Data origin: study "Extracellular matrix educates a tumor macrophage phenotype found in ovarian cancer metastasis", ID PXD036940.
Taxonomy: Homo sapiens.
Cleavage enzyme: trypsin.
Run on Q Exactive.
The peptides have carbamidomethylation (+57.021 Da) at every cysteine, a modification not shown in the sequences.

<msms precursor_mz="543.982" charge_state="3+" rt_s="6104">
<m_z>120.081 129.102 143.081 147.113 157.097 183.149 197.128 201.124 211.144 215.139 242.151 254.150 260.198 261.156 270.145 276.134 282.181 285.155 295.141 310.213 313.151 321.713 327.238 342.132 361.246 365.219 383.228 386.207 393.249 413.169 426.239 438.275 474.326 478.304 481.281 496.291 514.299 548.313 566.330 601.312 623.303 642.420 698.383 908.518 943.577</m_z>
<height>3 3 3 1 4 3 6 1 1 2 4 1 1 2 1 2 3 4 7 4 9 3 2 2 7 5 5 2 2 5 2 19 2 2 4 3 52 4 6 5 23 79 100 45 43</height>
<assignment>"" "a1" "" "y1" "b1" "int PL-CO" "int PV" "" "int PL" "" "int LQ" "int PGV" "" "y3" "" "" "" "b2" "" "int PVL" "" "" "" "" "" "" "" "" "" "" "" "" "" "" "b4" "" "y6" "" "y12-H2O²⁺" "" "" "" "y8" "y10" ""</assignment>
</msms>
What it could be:
* [Carbamyl]-LQPVLQPLPSPGVGGK: very likely
Mods: carbamylation on the N-terminus; Molecular formula: C74H124N20O21; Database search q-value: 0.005; Organism: Homo sapiens; Stretches of unproven order: P3-V4, L5-Q6, P7-L8, P9-S10, P11-V13